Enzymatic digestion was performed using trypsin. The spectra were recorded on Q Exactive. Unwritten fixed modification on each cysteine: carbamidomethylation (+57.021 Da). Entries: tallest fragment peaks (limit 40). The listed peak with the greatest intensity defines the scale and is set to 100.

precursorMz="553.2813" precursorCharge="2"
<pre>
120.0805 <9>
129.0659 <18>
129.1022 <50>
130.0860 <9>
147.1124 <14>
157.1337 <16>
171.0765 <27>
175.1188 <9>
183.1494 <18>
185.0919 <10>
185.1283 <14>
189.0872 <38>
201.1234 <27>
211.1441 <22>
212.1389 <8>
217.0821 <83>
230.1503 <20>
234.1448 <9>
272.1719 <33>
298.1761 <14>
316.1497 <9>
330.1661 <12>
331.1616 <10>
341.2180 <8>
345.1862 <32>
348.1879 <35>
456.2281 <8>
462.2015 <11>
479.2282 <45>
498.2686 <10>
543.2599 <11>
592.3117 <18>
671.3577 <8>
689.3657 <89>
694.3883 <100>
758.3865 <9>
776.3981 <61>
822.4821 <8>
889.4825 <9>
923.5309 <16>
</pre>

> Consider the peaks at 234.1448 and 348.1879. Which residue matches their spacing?
Gap 114.0431: asparagine (N), residue mass 114.0429.

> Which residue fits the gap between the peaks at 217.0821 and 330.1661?
A gap of 113.0840 fits leucine or isoleucine (L/I), residue mass 113.0841.

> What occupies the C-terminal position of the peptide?
Lysine [K].

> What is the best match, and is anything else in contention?
TDISPLMNSK (0.99)

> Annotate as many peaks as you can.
[(689.3657, "y6"), (217.0821, "b2"), (776.3981, "y7"), (129.1022, "y1-H2O"), (479.2282, "y4"), (189.0872, "a2"), (348.1879, "y3"), (345.1862, "y6^2"), (201.1234, "int(IS)"), (211.1441, "int(PL)"), (183.1494, "int(PL-CO)"), (592.3117, "y5"), (298.1761, "int(ISP)"), (147.1124, "y1"), (330.1661, "b3"), (543.2599, "int(PLMNS)"), (462.2015, "y4-NH3"), (331.1616, "y3-NH3"), (185.0919, "int(SP)"), (889.4825, "y8"), (130.0860, "y1-NH3"), (234.1448, "y2"), (316.1497, "int(DIS)"), (456.2281, "int(PLMN)"), (671.3577, "y6-H2O")]

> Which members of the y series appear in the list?
y1, y2, y3, y4, y5, y6, y7 and y8.